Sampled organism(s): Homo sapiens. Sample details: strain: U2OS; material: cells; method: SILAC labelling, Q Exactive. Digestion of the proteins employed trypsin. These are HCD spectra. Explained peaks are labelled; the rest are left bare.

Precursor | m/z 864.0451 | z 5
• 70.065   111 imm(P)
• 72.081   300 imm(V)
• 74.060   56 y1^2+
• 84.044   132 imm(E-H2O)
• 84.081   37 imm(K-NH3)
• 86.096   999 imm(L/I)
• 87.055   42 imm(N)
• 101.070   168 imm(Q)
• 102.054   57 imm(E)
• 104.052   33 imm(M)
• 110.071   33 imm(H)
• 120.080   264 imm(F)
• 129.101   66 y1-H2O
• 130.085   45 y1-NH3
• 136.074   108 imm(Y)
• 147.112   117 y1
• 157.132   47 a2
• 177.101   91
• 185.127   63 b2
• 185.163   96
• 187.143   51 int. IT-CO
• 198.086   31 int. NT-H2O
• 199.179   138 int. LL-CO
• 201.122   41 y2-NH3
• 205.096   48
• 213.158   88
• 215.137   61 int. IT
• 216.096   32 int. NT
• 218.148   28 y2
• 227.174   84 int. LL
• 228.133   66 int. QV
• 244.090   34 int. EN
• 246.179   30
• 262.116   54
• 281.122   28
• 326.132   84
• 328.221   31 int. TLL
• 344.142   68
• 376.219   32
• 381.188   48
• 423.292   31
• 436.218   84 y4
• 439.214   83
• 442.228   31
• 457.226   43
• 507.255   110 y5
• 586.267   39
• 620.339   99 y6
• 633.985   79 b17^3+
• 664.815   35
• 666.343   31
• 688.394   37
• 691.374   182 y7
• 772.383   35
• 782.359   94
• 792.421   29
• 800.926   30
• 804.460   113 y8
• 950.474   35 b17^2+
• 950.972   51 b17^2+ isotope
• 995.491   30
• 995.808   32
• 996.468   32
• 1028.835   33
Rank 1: AITKYGVKPHDIFEANDLFENTNHTQVQSTLLALASMAK (good, 90%)
Modified residues: none
Molecular formula: C192H303N51O60S
Calculated mass: 4315.1947 Da
Precursor error: -1.3 ppm
Cleavages seen: 9 of 38
Taxon: Homo sapiens
Neutral mass: 4315.189 Da
Order not shown by the fragments: A1-I2, T3-D17, L18-L31, S36-M37